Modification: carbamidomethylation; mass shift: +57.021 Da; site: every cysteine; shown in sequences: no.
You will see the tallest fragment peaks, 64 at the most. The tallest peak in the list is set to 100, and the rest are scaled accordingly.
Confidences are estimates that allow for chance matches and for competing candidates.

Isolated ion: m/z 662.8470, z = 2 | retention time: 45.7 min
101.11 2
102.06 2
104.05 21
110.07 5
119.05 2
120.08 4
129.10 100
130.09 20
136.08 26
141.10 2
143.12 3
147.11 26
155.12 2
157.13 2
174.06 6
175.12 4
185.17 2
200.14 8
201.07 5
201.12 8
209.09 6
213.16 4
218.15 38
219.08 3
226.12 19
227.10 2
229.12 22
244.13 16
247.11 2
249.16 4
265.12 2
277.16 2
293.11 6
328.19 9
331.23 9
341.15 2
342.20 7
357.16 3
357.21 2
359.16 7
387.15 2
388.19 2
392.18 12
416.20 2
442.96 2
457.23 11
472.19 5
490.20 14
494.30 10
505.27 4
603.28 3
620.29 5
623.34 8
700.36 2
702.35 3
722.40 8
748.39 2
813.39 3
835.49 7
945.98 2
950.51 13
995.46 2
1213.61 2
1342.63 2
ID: MDKDLVEYIAK - high, 99%
Modified residues: none | Theoretical neutral mass: 1323.6744 Da | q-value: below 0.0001 | Protein: RNA-binding protein KhpA (khpA, A0A0B7GW64)
Peak assignments: 129.10 y1-H2O; 218.15 y2; 147.11 y1; 136.08 imm(Y); 229.12 int(DL); 104.05 imm(M); 130.09 y1-NH3; 244.13 int(DK); 490.20 b4; 950.51 y8; 392.18 int(VEY); 457.23 int(DLVE); 494.30 y4; 331.23 y3; 328.19 int(DLV); 200.14 y2-H2O; 722.40 y6; 623.34 y5; 201.12 y2-NH3; 835.49 y7; 342.20 int(LVE); 359.16 int(DKD); 293.11 int(EY); 472.19 b4-H2O; 505.27 int(LVEY); 213.16 int(LV); 249.16 int(YI-CO); 219.08 a2; 603.28 b5; 702.35 b6; 813.39 b7-H2O; 357.16 b3-H2O; 357.21 int(KDL); 265.12 int(EY-CO); 102.06 imm(E); 277.16 int(YI); 185.17 int(LV-CO); 416.20 b7²⁺; 101.11 imm(K)

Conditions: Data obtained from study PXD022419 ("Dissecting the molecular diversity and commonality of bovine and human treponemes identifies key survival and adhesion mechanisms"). Experimental condition: material: cell pellet. The digesting enzyme was trypsin. For these measurements the instrument was Q Exactive.